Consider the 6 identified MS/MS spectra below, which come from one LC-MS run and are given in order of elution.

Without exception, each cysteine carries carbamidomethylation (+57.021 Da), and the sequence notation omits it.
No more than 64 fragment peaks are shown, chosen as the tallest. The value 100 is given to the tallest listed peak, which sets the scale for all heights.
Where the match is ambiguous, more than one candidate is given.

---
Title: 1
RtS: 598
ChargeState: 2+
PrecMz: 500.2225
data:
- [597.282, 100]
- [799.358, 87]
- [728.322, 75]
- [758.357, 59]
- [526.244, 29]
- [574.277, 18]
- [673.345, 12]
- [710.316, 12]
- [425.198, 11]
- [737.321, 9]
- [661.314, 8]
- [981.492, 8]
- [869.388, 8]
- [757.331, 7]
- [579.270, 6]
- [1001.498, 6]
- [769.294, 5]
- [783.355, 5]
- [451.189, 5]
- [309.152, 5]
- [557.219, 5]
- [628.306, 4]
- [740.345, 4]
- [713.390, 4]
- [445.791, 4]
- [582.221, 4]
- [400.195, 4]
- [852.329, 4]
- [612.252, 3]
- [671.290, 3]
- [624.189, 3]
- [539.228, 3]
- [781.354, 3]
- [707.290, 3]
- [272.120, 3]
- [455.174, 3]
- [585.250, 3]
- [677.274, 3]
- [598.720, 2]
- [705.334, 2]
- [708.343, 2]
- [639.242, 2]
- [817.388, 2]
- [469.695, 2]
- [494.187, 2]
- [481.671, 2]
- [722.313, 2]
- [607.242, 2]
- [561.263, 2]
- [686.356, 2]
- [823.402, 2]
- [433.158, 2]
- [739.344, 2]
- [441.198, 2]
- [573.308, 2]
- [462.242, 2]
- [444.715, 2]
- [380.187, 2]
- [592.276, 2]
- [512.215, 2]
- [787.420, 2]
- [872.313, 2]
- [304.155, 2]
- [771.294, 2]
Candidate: EAAMATYDK (confidence 0.99)
Backbone bonds with an ion: 5 of 8; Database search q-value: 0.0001; Taxon: Periconia digitata
Identified fragments:
272.12 b3
425.20 y3
526.24 y4
579.27 y5-H2O
597.28 y5
710.32 y6-H2O
728.32 y6
781.35 y7-H2O
799.36 y7

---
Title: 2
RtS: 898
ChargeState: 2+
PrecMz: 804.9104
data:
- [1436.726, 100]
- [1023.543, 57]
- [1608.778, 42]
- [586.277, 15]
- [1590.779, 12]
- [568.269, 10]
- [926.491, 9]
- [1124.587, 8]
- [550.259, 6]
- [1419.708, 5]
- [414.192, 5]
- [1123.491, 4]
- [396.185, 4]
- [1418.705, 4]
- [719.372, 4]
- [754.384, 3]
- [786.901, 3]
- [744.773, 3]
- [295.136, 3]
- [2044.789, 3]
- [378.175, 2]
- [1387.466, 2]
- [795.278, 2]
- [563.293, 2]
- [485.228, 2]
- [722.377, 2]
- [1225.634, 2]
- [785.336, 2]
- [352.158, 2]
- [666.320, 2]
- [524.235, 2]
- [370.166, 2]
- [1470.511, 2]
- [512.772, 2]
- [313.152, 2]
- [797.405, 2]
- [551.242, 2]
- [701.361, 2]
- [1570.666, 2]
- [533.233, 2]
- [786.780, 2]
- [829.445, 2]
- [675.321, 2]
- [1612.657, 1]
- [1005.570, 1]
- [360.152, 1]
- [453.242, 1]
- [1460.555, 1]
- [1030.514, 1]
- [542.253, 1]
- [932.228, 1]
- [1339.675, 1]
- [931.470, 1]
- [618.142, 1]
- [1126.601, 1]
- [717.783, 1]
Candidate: TAPNTTPPPAVGGDSVK (confidence 0.99)
Backbone bonds with an ion: 8 of 16; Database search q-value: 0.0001; Taxon: Periconia digitata
Identified fragments:
414.19 PNTT internal
485.23 b5
568.27 b6-H2O
586.28 b6
754.38 y16++
829.45 y9
926.49 y10
1023.54 y11
1030.51 b11-NH3
1124.59 y12
1225.63 y13
1339.68 y14
1418.71 y15-H2O
1419.71 y15-NH3
1436.73 y15

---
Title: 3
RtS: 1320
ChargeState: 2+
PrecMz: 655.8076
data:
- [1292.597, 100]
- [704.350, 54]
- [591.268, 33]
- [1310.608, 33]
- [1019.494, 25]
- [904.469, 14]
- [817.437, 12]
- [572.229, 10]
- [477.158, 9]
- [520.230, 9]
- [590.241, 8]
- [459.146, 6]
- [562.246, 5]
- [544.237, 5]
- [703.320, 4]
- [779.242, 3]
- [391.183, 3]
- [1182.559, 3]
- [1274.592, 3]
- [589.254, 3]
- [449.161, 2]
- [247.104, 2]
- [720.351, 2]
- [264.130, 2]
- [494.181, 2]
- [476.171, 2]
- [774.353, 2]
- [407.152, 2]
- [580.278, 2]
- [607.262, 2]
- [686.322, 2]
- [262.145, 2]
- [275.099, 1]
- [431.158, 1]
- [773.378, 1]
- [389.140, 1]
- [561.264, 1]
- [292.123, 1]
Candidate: QYDSILAEESR (confidence 0.99)
Backbone bonds with an ion: 9 of 10; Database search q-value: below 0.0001; Taxon: Periconia digitata
Identified fragments:
262.15 y2
264.13 a2
275.10 b2-NH3
292.12 b2
389.14 b3-H2O
391.18 y3
407.15 b3
476.17 b4-H2O
477.16 b4-NH3
494.18 b4
520.23 y4
589.25 b5-H2O
590.24 b5-NH3
591.27 y5
607.26 b5
703.32 b6-NH3
704.35 y6
720.35 b6
773.38 b7-H2O
774.35 b7-NH3
817.44 y7
904.47 y8
1019.49 y9
1182.56 y10
1310.61 parent

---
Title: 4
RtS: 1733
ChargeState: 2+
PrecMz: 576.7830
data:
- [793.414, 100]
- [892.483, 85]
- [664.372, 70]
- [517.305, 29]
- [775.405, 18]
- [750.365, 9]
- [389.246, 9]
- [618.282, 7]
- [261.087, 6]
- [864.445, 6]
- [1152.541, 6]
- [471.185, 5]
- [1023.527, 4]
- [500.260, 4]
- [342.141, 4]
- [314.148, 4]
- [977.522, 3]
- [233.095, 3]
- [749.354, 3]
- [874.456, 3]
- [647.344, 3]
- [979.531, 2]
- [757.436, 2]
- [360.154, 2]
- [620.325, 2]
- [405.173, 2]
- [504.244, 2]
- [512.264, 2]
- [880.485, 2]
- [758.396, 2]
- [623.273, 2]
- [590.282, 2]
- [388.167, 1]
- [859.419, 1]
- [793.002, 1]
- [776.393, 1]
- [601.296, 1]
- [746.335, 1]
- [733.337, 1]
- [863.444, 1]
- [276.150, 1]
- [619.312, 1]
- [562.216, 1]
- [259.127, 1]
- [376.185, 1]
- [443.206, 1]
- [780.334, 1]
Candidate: EMVEFQLTR (confidence 0.99)
Backbone bonds with an ion: 6 of 8; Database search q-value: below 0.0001; Taxon: Periconia digitata
Identified fragments:
233.10 a2
261.09 b2
342.14 b3-H2O
360.15 b3
376.19 VEF internal
389.25 y3
405.17 EFQ internal
471.19 b4-H2O
504.24 VEFQ internal
512.26 y8++
517.31 y4
647.34 y5-NH3
664.37 y5
775.41 y6-H2O
776.39 y6-NH3
793.41 y6
892.48 y7
1023.53 y8

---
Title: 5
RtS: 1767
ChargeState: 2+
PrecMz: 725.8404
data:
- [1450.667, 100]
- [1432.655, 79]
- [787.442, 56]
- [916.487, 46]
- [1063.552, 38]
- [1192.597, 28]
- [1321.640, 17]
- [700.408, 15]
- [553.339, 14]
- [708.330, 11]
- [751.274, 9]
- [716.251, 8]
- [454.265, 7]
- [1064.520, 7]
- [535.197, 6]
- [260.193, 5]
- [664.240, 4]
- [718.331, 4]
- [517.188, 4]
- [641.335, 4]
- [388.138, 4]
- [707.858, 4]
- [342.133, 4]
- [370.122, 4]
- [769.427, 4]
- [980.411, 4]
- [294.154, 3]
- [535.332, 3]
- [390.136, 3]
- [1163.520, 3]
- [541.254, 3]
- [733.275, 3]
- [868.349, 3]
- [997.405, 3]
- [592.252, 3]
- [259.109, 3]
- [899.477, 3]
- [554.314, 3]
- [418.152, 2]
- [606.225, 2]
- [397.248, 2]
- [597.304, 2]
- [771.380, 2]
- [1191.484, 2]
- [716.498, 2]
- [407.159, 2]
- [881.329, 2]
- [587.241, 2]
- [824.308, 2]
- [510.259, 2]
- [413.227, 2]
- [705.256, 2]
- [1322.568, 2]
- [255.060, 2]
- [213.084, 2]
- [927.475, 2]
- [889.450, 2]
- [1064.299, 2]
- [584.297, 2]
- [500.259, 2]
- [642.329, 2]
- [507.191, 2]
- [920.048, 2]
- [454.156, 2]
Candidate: EEEFESFVGHLK (confidence 0.99)
Backbone bonds with an ion: 10 of 11; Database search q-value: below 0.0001; Taxon: Periconia digitata
Identified fragments:
260.19 y2
294.15 VGH internal
370.12 b3-H2O
388.14 b3
397.25 y3
454.27 y4
517.19 b4-H2O
535.20 b4
553.34 y5
587.24 b10-H2O++
664.24 b5
700.41 y6
733.28 b6-H2O
751.27 b6
769.43 y7-H2O
787.44 y7
916.49 y8
997.41 b8
1063.55 y9
1191.48 b10
1192.60 y10
1321.64 y11
1450.67 parent

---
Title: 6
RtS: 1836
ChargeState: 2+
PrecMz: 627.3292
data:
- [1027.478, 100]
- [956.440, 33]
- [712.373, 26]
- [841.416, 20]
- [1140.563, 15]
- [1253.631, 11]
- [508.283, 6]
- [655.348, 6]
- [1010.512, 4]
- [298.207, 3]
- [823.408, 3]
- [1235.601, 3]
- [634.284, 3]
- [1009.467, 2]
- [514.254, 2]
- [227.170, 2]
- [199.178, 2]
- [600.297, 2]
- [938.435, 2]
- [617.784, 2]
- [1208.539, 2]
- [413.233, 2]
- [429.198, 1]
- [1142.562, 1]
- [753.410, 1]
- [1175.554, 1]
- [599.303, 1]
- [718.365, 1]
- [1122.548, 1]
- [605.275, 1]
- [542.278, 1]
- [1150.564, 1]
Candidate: IIADEGFGLYR (confidence 0.99)
Backbone bonds with an ion: 7 of 10; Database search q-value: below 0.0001; Taxon: Periconia digitata
Identified fragments:
199.18 a2
227.17 b2
298.21 b3
413.23 b4
429.20 IADE internal
508.28 y4
542.28 b5
599.30 b6
655.35 y5
712.37 y6
823.41 y7-H2O
841.42 y7
938.44 y8-H2O
956.44 y8
1009.47 y9-H2O
1027.48 y9
1122.55 y10-H2O
1140.56 y10

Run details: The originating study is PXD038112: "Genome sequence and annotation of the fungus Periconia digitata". The material is from Periconia digitata. Recorded for this sample: strain: Y3 (CNCM I-4278); material: mycelium. Cleavage enzyme: trypsin. MS used: timsTOF Pro.